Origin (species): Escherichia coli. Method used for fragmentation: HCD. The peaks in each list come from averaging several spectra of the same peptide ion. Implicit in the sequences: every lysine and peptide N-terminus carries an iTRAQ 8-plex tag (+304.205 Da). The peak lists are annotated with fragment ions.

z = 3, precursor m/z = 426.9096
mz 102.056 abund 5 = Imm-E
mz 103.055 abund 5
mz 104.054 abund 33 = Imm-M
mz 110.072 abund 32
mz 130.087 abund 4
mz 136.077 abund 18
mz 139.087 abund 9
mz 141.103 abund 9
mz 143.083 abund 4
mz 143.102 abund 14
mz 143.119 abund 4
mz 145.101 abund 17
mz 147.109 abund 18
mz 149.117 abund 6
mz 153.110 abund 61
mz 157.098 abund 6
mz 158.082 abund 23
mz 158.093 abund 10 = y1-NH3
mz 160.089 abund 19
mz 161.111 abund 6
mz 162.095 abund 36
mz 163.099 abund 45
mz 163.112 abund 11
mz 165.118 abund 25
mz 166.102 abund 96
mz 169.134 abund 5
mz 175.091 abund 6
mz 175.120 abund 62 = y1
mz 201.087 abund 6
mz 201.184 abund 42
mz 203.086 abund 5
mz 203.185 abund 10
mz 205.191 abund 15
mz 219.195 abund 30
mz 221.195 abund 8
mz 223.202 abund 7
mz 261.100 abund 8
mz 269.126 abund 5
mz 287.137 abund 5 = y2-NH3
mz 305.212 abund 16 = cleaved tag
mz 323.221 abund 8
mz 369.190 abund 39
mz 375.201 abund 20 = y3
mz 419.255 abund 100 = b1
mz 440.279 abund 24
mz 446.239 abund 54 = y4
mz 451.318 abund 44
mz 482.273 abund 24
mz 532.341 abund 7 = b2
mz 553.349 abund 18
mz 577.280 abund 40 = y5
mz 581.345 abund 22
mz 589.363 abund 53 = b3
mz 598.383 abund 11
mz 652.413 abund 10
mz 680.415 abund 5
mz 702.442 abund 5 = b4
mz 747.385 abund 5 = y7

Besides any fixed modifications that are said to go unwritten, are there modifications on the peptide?
No modification to report.

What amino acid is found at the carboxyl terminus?
R, that is, arginine.

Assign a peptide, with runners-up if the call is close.
NLGLMAAER, very strong, 99%